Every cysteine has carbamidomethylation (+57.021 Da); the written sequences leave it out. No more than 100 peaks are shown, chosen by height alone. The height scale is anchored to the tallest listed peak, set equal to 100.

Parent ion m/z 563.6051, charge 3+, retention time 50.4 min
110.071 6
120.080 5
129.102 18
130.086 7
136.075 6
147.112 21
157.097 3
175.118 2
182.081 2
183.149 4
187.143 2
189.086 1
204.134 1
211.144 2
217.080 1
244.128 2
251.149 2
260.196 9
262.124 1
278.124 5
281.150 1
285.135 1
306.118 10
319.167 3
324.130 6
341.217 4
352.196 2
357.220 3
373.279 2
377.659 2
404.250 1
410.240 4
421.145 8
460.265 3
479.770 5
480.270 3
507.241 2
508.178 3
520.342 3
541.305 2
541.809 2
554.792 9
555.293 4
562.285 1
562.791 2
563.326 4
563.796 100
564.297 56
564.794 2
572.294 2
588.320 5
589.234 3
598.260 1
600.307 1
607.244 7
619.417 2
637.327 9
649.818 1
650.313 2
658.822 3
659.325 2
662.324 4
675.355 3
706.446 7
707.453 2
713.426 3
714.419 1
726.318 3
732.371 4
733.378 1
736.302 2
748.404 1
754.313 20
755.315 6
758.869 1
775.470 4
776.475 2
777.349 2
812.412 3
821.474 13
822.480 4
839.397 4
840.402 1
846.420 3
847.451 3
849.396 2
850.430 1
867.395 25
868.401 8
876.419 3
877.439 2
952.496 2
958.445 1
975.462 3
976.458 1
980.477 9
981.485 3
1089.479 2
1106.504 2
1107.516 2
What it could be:
#1 GVSEPLMENGSGAWVR [99%]
Modifications: none
Explained intensity: 11%
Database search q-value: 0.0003
What each peak is:
175.118	y1
460.265	y3
588.320	y5
675.355	y6
732.371	y7
846.420	y8
975.462	y9
1106.504	y10
658.822	y12^2
157.097	b2
244.128	b3
1089.479	y10-NH3
649.818	y12-H2O^2
650.313	y12-NH3^2
129.102	a2
659.325	y12^2 13C
733.378	y7 13C
976.458	y9 13C
1107.516	y10 13C

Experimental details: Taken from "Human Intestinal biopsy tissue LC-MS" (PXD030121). Species of origin: Homo sapiens. Protein cleavage by trypsin. Fragmentation: HCD; instrument: Orbitrap Exploris 480.